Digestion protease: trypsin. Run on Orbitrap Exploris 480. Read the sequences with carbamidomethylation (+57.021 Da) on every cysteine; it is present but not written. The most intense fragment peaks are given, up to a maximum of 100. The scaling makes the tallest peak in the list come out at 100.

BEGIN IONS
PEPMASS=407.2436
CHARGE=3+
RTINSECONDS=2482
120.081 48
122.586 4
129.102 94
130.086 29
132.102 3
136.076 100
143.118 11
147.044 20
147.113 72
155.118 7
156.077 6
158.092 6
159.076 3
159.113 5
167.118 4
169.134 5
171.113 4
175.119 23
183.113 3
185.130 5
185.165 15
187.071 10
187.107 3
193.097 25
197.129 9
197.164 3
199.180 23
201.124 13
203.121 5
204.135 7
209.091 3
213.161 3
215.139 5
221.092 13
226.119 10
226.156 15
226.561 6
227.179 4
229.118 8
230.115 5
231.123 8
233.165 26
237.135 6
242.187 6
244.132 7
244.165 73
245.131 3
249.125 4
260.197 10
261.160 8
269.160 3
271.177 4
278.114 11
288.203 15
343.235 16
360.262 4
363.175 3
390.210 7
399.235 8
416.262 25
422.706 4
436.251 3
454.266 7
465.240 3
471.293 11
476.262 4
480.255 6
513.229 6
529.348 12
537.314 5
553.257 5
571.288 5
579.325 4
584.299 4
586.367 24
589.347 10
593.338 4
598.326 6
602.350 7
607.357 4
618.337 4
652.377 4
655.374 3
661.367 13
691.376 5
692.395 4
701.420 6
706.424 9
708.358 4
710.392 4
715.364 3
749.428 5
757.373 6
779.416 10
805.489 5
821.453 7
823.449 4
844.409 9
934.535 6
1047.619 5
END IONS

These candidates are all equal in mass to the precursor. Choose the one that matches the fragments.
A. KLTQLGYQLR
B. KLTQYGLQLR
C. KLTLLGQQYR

B, peptide KLTQYGLQLR. A count of matched b and y ions gives 8 for A, 10 for B and 3 for C.

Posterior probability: 99%
Matched peaks: 136.08 is immonium Y, 158.09 is y1-NH3, 175.12 is y1, 242.19 is b2, 271.18 is y2-NH3, 288.20 is y2, 343.24 is b3, 399.24 is y3-NH3, 416.26 is y3, 454.27 is b4-NH3, 471.29 is b4, 529.35 is y4, 537.31 is y9-H2O^2, 586.37 is y5, 691.38 is b6, 749.43 is y6